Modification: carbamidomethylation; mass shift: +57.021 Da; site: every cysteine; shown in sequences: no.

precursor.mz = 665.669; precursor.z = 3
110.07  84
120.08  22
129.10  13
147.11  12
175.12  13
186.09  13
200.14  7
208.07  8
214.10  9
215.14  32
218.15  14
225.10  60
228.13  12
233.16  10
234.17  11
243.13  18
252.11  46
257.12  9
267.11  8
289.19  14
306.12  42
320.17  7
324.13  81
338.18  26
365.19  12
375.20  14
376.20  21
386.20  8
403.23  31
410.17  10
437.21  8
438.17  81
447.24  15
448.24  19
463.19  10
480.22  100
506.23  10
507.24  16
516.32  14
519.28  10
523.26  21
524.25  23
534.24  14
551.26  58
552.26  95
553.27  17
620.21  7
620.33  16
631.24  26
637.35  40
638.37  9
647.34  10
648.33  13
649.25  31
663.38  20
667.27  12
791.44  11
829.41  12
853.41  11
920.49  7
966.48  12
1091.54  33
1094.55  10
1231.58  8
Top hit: SHLPESLHQLTIDFSDR
Match confidence: near certain
Mods: none; Chemical formula: C87H135N25O29; Explained intensity: 22%; Observed mass: 1993.985 Da; Specificity: one end was not made by the enzyme; Residues whose order the peaks leave open: S1-H2, P4-L7, T11-D13, F14-D16
Interpreted peaks:
mz,ion
110.07,immonium H
120.08,immonium F
175.12,y1
225.10,b2
320.17,b3-H2O
338.18,b3
506.23,y4-H2O
524.25,y4
553.27,y14+++
829.41,y14++
853.41,y7
966.48,y8
1094.55,y9
1231.58,y10

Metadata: Proteins were subjected to digestion with trypsin. Peptides were fragmented with HCD and the spectra were recorded on Q Exactive.